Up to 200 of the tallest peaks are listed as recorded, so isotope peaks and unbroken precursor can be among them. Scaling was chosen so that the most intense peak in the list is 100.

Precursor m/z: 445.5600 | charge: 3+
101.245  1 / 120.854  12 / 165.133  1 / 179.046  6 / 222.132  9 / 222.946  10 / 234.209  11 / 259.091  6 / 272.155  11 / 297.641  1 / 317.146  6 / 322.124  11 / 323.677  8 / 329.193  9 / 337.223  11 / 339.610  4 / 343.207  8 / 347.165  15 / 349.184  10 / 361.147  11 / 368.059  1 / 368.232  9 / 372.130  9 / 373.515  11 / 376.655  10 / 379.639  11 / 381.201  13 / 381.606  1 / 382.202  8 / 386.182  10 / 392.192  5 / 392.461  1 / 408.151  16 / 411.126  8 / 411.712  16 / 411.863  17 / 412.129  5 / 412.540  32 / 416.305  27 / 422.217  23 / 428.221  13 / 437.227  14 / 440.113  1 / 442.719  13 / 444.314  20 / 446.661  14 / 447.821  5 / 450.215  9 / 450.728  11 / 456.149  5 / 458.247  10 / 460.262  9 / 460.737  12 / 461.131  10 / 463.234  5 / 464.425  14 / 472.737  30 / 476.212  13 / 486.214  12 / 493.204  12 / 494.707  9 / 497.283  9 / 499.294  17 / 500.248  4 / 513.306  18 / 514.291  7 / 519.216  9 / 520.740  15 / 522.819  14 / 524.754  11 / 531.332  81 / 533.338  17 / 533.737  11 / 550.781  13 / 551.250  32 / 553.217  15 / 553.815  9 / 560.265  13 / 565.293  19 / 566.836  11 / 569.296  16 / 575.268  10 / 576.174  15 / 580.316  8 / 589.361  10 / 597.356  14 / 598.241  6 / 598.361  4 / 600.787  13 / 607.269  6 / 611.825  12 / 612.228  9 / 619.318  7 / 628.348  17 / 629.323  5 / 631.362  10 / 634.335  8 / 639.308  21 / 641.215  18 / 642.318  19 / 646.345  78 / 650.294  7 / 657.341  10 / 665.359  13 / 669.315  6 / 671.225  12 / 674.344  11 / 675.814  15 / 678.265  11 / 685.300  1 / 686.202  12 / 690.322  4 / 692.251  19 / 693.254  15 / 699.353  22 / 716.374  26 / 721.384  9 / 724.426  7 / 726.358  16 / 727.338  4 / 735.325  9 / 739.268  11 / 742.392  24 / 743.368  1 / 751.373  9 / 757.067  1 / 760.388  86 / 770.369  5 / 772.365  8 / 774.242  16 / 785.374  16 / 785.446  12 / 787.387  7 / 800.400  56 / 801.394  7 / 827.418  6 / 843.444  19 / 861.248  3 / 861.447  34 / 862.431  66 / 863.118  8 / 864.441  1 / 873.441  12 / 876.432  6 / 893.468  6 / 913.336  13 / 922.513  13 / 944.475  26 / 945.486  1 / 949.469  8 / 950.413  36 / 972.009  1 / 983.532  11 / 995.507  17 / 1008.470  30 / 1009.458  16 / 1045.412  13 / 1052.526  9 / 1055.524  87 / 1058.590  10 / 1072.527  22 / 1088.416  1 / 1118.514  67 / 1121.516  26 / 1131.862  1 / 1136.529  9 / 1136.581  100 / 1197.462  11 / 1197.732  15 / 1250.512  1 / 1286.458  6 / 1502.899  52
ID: VVQM(ox)TNDDIKR
P(correct): 99%
Competing matches: none
PTMs: oxidation on M4
Chemical formula: C54H95N17O20S
Monoisotopic mass: 1333.6660 Da
Backbone bonds with an ion: 8 of 10
Source protein: Ephrin type-A receptor 2 (EPHA2, P29317)
Measured neutral mass: 1333.658 Da
Order not fixed by the main ion series: I9-R11
Peak identities: 323.677 = y5++; 412.540 = y10+++; 416.305 = y3; 422.217 = y7-H2O++; 513.306 = y4-H2O; 514.291 = y4-NH3; 531.332 = y4; 560.265 = y9-NH3++; 628.348 = y5-H2O; 629.323 = y5-NH3; 646.345 = y5; 742.392 = y6-H2O; 743.368 = y6-NH3; 760.388 = y6; 843.444 = y7-H2O; 861.447 = y7; 944.475 = y8-CH4SO; 945.486 = y8-CH4SO iso1; 1008.470 = y8; 1118.514 = y9-H2O; 1136.529 = y9

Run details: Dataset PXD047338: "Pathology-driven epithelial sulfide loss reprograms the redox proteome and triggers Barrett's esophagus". The sample derives from Homo sapiens. Recorded for this sample: material: esophageal biopsy. Protease: trypsin. Instrument of acquisition: timsTOF Pro 2.